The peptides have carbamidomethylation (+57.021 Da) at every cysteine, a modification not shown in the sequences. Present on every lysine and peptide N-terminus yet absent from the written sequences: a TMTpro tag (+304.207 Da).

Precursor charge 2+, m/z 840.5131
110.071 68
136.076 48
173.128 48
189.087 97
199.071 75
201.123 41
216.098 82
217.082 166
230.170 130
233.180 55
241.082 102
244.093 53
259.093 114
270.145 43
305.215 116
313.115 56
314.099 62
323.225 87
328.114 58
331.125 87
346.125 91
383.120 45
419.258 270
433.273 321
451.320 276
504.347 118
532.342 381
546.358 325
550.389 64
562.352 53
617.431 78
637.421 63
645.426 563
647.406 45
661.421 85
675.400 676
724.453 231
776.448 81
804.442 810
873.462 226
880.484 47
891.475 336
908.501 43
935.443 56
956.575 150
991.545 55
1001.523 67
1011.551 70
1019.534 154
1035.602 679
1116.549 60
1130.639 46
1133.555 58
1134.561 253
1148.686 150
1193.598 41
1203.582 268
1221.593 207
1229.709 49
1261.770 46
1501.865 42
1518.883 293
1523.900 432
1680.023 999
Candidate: NILPVDSSVK - 99%
Mods: only the fixed ones; Chemical formula: C63[13C]14H132N14[15N]4O22; Calculated monoisotopic mass: 1679.0115 Da; Precursor error: +0.1 ppm; Share of listed intensity explained: 39%; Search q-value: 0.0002; Observed mass: 1679.012 Da; Order not fixed by the main ion series: P4-D6
Peak assignments: intact tag at 305.22; b1 at 419.26; y1 at 451.32; a2 at 504.35; b2 at 532.34; y2 at 550.39; a3 at 617.43; y3 at 637.42; b3 at 645.43; y4 at 724.45; b6 at 956.58; y7 at 1035.60; b8 at 1130.64; y8 at 1148.69; b9 at 1229.71; y9 at 1261.77; precursor at 1680.02

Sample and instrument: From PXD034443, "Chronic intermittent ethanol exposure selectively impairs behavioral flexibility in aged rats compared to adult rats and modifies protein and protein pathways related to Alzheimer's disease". Biological source: Rattus norvegicus. Proteins were proteolysed with trypsin. MS used: Q Exactive HF.